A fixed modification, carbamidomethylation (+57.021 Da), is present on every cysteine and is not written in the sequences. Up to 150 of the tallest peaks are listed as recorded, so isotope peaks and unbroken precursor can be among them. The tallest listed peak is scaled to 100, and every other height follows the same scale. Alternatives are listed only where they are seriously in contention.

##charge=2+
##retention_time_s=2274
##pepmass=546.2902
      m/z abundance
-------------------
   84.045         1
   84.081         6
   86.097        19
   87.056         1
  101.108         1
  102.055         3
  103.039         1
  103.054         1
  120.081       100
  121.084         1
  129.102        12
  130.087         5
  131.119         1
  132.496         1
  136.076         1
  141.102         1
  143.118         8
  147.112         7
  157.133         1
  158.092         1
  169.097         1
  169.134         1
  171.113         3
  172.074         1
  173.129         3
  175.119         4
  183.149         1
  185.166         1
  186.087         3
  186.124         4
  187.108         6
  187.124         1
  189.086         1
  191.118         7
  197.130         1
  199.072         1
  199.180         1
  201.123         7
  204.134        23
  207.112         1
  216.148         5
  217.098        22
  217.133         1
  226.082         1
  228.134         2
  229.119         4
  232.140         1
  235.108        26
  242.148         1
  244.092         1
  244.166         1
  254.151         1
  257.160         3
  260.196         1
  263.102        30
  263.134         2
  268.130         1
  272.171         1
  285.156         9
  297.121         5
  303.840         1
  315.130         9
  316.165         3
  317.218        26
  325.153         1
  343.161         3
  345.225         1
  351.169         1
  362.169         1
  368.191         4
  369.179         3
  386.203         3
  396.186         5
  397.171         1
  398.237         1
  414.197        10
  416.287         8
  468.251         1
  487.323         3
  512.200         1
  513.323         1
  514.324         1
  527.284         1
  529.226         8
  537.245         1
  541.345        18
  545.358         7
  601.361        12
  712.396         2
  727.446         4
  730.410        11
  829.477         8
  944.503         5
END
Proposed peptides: {"FDVENAVLGK": "secure"}
Monoisotopic mass: 1090.5659 Da | Precursor error: -0.0 ppm | Explained intensity: 74% | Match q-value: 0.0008 | Source protein: Coagulation factor XIII A chain (F13a1, Q8BH61) | Residues: 523-532 | Species: Mus musculus | Measured neutral mass: 1090.566 Da
Interpreted peaks:
84.045	E-H2O immonium
84.081	K-NH3 immonium
86.097	L/I immonium
87.056	N immonium
101.108	K immonium
102.055	E immonium
120.081	F immonium
121.084	F immonium isotope
129.102	y_1-H2O+
130.087	y_1-NH3+
143.118	int(AV-CO)
147.112	y_1+
158.092	int(NA-CO)
171.113	int(AV)
186.087	int(NA)
186.124	y_2-H2O+
187.108	y_2-NH3+
201.123	int(VE-CO)
204.134	y_2+
226.082	int(EN-H2O)
229.119	int(VE)
235.108	a_2+
244.092	int(EN)
244.166	y_5++
263.102	b_2+
285.156	int(NAV)
297.121	int(ENA-H2O)
315.130	int(ENA)
317.218	y_3+
325.153	int(VEN-H2O)
343.161	int(VEN)
362.169	b_3+
398.237	int(NAVL)
414.197	int(VENA)
416.287	y_4+
487.323	y_5+
601.361	y_6+
712.396	y_7-H2O+
730.410	y_7+
829.477	y_8+
944.503	y_9+

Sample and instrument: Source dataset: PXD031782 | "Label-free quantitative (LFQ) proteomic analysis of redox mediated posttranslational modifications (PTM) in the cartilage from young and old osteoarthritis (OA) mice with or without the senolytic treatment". Biological source: Mus musculus. Cartilage digested with hyaluronidase and collagenase, sequential 1 M NaCl then guanidine HCl extraction, SDS-PAGE and trypsin digestion; label-free LC-MS/MS on Q Exactive HF with open search for oxidative PTMs. Experimental condition: strain: C57BL/6; material: knee joint cartilage; health: osteoarthritis (anterior cruciate ligament transection). The peptides come from proteins digested with trypsin. Acquired on Q Exactive HF.